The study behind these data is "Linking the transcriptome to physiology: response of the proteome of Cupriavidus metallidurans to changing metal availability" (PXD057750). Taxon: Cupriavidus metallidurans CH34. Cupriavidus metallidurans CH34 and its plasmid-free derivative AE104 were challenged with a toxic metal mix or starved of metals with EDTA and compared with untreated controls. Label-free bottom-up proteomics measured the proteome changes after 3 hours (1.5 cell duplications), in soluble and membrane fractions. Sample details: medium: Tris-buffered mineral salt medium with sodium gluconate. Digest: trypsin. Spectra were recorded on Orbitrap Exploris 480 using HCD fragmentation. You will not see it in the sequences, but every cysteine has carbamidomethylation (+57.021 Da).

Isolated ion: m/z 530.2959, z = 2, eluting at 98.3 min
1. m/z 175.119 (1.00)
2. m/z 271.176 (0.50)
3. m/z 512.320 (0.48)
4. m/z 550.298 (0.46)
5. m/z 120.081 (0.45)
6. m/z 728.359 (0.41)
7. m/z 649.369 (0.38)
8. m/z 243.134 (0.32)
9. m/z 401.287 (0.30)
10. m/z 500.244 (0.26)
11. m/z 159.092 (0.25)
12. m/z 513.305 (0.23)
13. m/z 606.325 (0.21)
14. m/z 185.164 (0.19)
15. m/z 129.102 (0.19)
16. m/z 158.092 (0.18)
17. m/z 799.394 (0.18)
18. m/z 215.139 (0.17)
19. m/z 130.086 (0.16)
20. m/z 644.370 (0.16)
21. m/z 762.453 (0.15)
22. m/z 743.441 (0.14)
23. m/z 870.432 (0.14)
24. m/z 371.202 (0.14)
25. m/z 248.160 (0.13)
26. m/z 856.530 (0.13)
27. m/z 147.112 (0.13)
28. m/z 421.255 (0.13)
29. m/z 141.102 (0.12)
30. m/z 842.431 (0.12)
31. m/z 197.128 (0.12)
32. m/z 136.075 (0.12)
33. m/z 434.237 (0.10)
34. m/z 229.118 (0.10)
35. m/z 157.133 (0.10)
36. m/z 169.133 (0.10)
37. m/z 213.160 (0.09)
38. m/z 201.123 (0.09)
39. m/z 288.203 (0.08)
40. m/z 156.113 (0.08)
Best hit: [Glu->pyro-Glu]-ESVLVEVFR
ID confidence: fair, 65%
Other candidates: something unlisted (speculative, 35%)
Measured neutral mass: 1058.577 Da
Matched peaks:
- y1+, 175.12
- y3+, 421.26
- y4+, 550.30
- y5+, 649.37
- y6+, 762.45
- y1-NH3+, 158.09
- immonium F, 120.08